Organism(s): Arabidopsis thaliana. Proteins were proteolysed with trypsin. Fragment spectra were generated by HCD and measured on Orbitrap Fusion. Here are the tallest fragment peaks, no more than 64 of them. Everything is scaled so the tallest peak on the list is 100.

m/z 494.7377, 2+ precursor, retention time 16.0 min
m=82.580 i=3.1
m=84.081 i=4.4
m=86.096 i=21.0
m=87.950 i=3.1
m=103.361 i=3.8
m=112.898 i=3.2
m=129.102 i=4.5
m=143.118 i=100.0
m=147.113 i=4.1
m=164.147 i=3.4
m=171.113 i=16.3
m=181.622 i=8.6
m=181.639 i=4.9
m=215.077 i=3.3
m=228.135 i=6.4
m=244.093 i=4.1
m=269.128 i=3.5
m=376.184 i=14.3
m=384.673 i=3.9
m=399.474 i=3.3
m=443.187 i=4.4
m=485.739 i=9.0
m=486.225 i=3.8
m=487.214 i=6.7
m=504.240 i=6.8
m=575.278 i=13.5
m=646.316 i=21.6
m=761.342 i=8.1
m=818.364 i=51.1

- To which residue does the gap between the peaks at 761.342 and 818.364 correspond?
  The spacing of 57.022 matches glycine (G), whose residue mass is 57.021.

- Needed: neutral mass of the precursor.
  Subtract 1.00728 from the m/z and multiply the result by 2: 987.461 Da.

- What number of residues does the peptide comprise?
  10 residues.

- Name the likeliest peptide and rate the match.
  GIGDAAQNDK
Certainty: high

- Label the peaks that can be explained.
  - 147.11: y1 +K
- 376.18: y3 +ND
- 504.24: y4 +Q
- 575.28: y5 +A
- 646.32: y6 +A
- 761.34: y7 +D
- 818.36: y8 +G
- 171.11: b2 +GI
- 228.14: b3 +G
- 129.10: y1-H2O
- 487.21: y4-NH3
- 143.12: a2
- 486.23: prec-NH3^2
- 244.09: int. GDA
- 84.08: K-NH3 immonium
- 86.10: L/I immonium

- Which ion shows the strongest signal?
  m/z 143.118 is a2: the first 2 residues (GI), charge 1+, minus CO.

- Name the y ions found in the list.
  y1, y3, y4, y5, y6, y7 and y8.

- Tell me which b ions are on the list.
  b2 and b3.